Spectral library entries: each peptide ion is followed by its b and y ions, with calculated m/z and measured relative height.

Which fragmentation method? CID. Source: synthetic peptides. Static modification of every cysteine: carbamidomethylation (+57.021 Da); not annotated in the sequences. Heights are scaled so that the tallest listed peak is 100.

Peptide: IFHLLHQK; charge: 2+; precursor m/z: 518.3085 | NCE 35
261.160 4 b2
275.171 9 y2
388.232 100 y6++
398.219 26 b3
412.230 14 y3
445.256 8 b7++
461.767 30 y7++
511.303 11 b4
525.314 15 y4
624.387 14 b5
638.398 30 y5
761.446 21 b6
775.457 31 y6
889.504 9 b7
922.526 2 y7

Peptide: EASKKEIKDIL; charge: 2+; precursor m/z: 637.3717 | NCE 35
201.087 4 b2
245.186 4 y2
457.769 7 b8++
488.308 11 y4
493.816 2 y8++
515.282 10 b9++
537.332 12 y9++
544.309 5 b5
571.824 100 b10++
572.850 16 y10++
601.392 10 y5
673.352 4 b6
730.435 5 y6
786.436 8 b7
858.529 12 y7
914.531 7 b8
986.624 1 y8
1029.557 6 b9
1073.656 1 y9

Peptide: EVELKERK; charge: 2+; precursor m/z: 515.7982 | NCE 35
147.113 4 y1
229.118 7 b2
280.679 2 y4++
303.214 24 y2
337.221 21 y5++
358.161 10 b3
364.695 3 b6++
401.743 19 y6++
432.257 32 y3
442.745 77 b7++
451.277 100 y7++
471.245 27 b4
560.352 27 y4
599.340 2 b5
673.436 27 y5
728.383 10 b6
802.478 22 y6
884.484 28 b7
901.547 16 y7

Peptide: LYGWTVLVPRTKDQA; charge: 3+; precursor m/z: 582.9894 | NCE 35
277.155 5 b2
408.222 1 y7++
457.756 3 y8++
514.298 5 y9++
520.255 3 b4
562.283 4 y5
563.833 3 y10++
614.356 15 y11++
621.303 1 b5
707.914 7 b12++
720.372 1 b6
735.907 100 y13++
765.427 4 b13++
815.437 2 y7
817.438 11 y14++
829.457 4 b14++
833.456 1 b7

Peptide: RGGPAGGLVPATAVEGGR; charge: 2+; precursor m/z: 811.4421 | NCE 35
289.162 45 y3
383.222 3 b9++
439.241 3 b5
496.263 7 b6
517.273 7 y5
535.304 3 y11++
553.284 7 b7
588.310 7 y6
666.368 17 b8
667.365 3 b15++
689.358 7 y7
760.395 3 y8
765.437 100 b9
857.448 62 y9
933.526 10 b11
956.516 14 y10
1034.574 10 b12
1069.600 10 y11
1105.611 24 b13
1126.621 10 y12
1183.643 14 y13
1204.680 24 b14
1333.722 79 b15
1351.733 7 y15
1390.744 3 b16
1408.754 17 y16
1447.765 17 b17
1465.776 34 y17

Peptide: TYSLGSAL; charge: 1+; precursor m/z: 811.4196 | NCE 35
347.193 7 y4
352.150 4 b3
460.277 38 y5
465.234 9 b4
522.256 11 b5
547.309 78 y6
609.288 33 b6
680.325 100 b7
710.372 4 y7

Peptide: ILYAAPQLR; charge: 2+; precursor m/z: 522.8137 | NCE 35
175.119 2 y1
227.175 32 b2
288.203 1 y2
292.679 1 y5++
390.239 17 b3
409.730 44 y7++
416.262 2 y3
461.276 22 b4
466.272 7 y8++
513.314 86 y4
532.313 20 b5
584.352 41 y5
655.389 32 y6
818.452 100 y7
870.508 1 b8
931.536 2 y8

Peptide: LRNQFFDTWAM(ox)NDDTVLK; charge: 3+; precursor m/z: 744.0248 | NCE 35
260.197 11 y2
270.192 2 b2
288.174 2 y5++
359.265 4 y3
402.709 1 y7++
403.719 1 b6++
460.313 6 y4
461.233 6 b7++
476.226 18 y8++
512.294 48 b4
575.340 10 y5
604.784 73 y10++
640.315 42 b10++
655.308 22 y11++
659.362 15 b5
690.367 21 y6
712.822 21 y12++
713.832 24 b11++
770.854 6 b12++
786.356 12 y13++
804.410 39 y7
806.431 21 b6
828.367 13 b13++
859.890 5 y14++
885.881 11 b14++
921.458 20 b7
923.919 4 y15++
936.404 11 b15++
951.445 70 y8
980.941 3 y16++
985.939 32 b16++
1022.505 100 b8
1042.481 52 b17++
1208.585 25 b9
1279.622 7 b10
1309.609 1 y11
1424.636 2 y12

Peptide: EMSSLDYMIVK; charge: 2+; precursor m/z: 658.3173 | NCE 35
246.181 17 y2
261.090 6 b2
348.122 2 b3
359.265 15 y3
435.154 2 b4
441.244 2 y7++
484.760 15 y8++
490.306 25 y4
528.276 17 y9++
548.238 6 b5
593.796 5 y10++
653.369 14 y5
768.396 100 y6
826.329 14 b7
881.480 33 y7
957.369 2 b8
968.512 13 y8
1055.544 32 y9
1070.453 5 b9
1169.522 8 b10
1186.585 4 y10

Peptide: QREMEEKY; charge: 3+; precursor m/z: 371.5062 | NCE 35
182.081 29 y1
273.129 14 b4++
310.176 14 y2
337.650 57 b5++
350.155 43 y5++
414.210 29 b3
439.219 100 y3
466.219 57 b7++
492.726 29 y7++
568.261 71 y4

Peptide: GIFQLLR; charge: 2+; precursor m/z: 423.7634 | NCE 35
171.113 16 b2
175.119 16 y1
265.176 1 y4++
288.203 23 y2
318.181 11 b3
338.711 100 y5++
395.253 23 y6++
401.287 25 y3
446.240 6 b4
529.346 21 y4
559.324 18 b5
672.408 16 b6
676.414 71 y5

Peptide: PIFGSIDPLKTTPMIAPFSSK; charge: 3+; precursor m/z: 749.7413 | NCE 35
358.213 3 b3
415.234 2 b4
440.733 1 y8++
489.260 40 y9++
502.266 3 b5
534.808 2 b10++
539.784 3 y10++
565.298 18 y5
585.332 6 b11++
615.350 4 b6
636.335 44 y6
654.355 2 y12++
684.382 6 b13++
710.897 1 y13++
730.377 22 b7
759.423 15 y14++
806.444 6 b15++
816.937 5 y15++
827.430 2 b8
841.963 9 b16++
873.479 6 y16++
880.460 8 y8
890.489 2 b17++
916.995 10 y17++
940.514 8 b9
945.506 19 y18++
977.512 100 y9
1019.040 100 y19++
1068.609 4 b10
1075.582 9 y20++
1078.560 3 y10
1169.656 2 b11
1179.608 5 y11
1270.704 19 b12

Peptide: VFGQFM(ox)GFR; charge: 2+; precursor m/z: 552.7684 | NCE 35
175.119 2 y1
247.144 21 b2
304.166 3 b3
322.187 2 y2
379.209 12 y3
401.189 1 y6++
429.700 14 y7++
432.224 7 b4
503.234 44 y8++
526.244 11 y4
579.293 3 b5
673.313 31 y5
726.328 5 b6
783.349 1 b7
801.371 7 y6
858.393 100 y7
930.418 4 b8
1005.461 3 y8

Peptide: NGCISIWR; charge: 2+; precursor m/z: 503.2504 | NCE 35
172.072 4 b2
175.119 5 y1
332.102 35 b3
337.703 5 y5++
361.198 36 y2
417.718 16 y6++
445.186 17 b4
446.229 10 y7++
474.282 22 y3
532.218 4 b5
561.314 100 y4
645.302 15 b6
674.398 64 y5
831.382 4 b7
834.429 12 y6
891.451 2 y7